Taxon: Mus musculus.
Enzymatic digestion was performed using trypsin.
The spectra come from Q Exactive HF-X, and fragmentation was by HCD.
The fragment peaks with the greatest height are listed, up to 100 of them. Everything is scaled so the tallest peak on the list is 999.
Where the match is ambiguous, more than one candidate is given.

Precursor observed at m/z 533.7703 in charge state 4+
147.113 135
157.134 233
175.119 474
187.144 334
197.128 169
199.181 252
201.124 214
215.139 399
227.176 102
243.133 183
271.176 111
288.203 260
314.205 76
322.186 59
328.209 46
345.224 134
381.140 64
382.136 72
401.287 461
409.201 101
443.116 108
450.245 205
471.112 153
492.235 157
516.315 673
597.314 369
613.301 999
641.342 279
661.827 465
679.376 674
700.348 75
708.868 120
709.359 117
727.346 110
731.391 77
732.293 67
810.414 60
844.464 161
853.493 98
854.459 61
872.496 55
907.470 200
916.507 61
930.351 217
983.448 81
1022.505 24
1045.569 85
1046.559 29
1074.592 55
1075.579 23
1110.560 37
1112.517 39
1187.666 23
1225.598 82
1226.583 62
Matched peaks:
ion	m/z
y1	175.119
int(II-28)	199.181
a2	215.139
int(II)	227.176
b2	243.133
y2-17	271.176
y2	288.203
int(HED)	382.136
y3	401.287
b10^3+	409.201
y4	516.315
b10^2+	613.301
b11^2+	661.827
y5	679.376
b12^2+	727.346
y6	810.414
b7	844.464
y7	907.470
y8	1022.505
b9	1110.560
b10	1225.598
Top hit: LEQFRVAHEDPMYDIIR [0.99]
Modified residues: none
Elemental formula: C95H146N26O28S
Calculated mass: 2131.0521 Da
Explained intensity: 59%
Bonds covered: 10 of 16
Protein match: Retinitis pigmentosa 9 protein homolog (rp9, P97762)
Position in protein: 122-138
Stretches of unproven order: L1-E2, Q3-A7, H8-E9